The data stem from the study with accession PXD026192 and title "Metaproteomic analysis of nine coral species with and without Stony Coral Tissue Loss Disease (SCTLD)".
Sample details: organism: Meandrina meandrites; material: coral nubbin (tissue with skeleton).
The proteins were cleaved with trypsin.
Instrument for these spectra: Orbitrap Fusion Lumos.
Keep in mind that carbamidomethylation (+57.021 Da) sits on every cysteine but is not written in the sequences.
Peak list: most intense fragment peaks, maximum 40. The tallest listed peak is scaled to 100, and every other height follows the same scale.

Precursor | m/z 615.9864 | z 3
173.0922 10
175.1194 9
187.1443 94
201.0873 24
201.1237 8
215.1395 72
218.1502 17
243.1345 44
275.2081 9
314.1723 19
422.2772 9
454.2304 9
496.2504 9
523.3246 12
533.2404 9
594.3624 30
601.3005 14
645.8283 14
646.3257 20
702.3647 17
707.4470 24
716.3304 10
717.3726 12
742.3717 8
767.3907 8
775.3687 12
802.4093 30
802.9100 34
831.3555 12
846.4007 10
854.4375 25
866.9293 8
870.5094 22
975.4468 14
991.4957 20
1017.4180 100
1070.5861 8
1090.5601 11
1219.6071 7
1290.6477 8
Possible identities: no peptide assigned
Observed mass: 1844.937 Da